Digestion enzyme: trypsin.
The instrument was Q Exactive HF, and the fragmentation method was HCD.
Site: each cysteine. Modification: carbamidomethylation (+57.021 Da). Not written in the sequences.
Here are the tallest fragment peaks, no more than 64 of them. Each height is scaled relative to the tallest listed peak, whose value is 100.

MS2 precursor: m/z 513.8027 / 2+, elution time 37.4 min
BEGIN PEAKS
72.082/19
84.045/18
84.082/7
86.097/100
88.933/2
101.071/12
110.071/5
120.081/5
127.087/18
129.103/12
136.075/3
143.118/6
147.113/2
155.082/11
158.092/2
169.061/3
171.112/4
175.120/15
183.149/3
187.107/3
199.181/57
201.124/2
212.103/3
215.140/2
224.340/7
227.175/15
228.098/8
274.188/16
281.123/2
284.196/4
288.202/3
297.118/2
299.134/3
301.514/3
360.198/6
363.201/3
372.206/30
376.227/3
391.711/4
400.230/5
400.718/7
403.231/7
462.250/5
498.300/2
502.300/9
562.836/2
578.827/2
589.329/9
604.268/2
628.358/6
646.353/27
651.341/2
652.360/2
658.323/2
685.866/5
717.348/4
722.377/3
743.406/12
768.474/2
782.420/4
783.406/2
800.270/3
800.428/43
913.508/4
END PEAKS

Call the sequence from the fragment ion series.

The precursor, m/z 513.8027 with charge state 2+, has neutral mass 1025.591 Da.

The y series is read from the C-terminus and starts from water plus a proton (19.018):
y1 175.120: +156.102 = R
y2 274.188: +99.068 = V
y3 403.231: +129.043 = E
y4 502.300: +99.069 = V
y5 589.329: +87.029 = S
y6 646.353: +57.024 = G
y7 743.406: +97.053 = P
y8 800.428: +57.022 = G
y9 913.508: +113.080 = L/I
Beyond the last y ion, up to the whole peptide (MH+): 113.09 = L/I

b series, read from the N-terminus, starting from a proton (1.007):
b2 227.175: +226.168 = a gap consistent with L/I + L/I
b3 284.196: +57.021 = G

Peptide: LLGPGSVEVR | calculated mass: 1025.587 Da. Telling L from I takes more than these masses.

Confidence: very strong
Peak assignments:
m/z 72.082: immonium V
m/z 84.045: immonium E-H2O
m/z 86.097: immonium L/I
m/z 127.087: int. GP-CO
m/z 143.118: int. LG-CO
m/z 155.082: int. GP
m/z 158.092: y1-NH3
m/z 171.112: int. LG
m/z 175.120: y1
m/z 187.107: int. SV
m/z 199.181: a2
m/z 212.103: int. GPG
m/z 227.175: b2
m/z 274.188: y2
m/z 284.196: b3
m/z 299.134: int. GPGS
m/z 363.201: y7-H2O++
m/z 372.206: y7++
m/z 391.711: y8-H2O++
m/z 400.718: y8++
m/z 403.231: y3
m/z 502.300: y4
m/z 589.329: y5
m/z 646.353: y6
m/z 743.406: y7
m/z 782.420: y8-H2O
m/z 783.406: y8-NH3
m/z 800.428: y8
m/z 913.508: y9